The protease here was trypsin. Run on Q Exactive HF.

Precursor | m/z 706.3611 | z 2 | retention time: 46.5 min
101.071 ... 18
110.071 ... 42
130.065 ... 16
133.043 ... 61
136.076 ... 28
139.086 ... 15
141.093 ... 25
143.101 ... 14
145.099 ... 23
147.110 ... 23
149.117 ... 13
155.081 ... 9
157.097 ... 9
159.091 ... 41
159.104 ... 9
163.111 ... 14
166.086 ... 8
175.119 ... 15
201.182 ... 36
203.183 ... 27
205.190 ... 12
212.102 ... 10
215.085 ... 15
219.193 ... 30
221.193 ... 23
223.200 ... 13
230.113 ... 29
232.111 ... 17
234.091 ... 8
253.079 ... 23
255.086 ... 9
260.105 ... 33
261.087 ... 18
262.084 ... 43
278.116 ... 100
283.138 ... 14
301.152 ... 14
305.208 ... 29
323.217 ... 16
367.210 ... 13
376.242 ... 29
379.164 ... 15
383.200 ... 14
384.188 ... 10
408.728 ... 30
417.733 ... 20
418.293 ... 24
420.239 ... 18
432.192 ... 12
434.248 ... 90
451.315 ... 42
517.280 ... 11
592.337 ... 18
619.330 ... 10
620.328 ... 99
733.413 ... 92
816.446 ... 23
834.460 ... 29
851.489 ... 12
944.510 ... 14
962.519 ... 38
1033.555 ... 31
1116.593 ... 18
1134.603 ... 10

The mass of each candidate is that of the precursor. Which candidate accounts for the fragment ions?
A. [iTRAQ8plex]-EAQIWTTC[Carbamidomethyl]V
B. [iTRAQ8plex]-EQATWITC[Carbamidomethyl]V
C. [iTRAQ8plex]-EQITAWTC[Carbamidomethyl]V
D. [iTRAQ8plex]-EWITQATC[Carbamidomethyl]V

Select D ([iTRAQ8plex]-EWITQATC[Carbamidomethyl]V). Matched b and y ions per candidate: 5 for A, 5 for B, 5 for C and 9 for D.

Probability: 0.99
Peaks accounted for: 101.07 is Q immonium | 133.04 is C(cam) immonium | 159.09 is W immonium | 260.11 is y2-H2O+ | 278.12 is y2+ | 305.21 is cleaved tag | 379.16 is y3+ | 432.19 is y4-H2O+ | 434.25 is b1+ | 592.34 is a2+ | 620.33 is b2+ | 733.41 is b3+ | 816.45 is b4-H2O+ | 834.46 is b4+ | 944.51 is b5-H2O+ | 962.52 is b5+ | 1033.56 is b6+ | 1116.59 is b7-H2O+ | 1134.60 is b7+